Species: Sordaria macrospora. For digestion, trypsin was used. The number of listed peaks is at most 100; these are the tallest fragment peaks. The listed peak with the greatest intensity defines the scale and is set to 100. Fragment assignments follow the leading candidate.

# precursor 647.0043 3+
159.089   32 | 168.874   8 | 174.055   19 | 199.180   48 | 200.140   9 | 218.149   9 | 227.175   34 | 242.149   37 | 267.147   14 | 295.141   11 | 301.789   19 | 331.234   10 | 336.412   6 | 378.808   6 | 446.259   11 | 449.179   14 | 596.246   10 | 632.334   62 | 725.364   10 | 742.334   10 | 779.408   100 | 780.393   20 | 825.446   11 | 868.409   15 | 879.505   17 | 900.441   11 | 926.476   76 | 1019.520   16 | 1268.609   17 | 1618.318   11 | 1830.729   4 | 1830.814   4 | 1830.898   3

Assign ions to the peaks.
218.149: y2; 331.234: y3; 446.259: y4; 632.334: y5; 779.408: y6; 926.476: y7; 227.175: b2; 900.441: b10; 200.140: y2-H2O; 199.180: a2; 449.179: internal FWD; 596.246: internal FFWD; 159.089: Imm-W

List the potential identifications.
ILASADTGGNIFFWDIAK (confidence 0.90)

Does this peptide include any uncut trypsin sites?
Zero missed sites.

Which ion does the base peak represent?
m/z 779.408 is assigned as y6, that is, the last 6 residues (FWDIAK), charge 1+.

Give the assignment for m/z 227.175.
At m/z 227.175: b2, corresponding to the first 2 residues (IL), charge 1+.

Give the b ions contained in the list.
b2 and b10.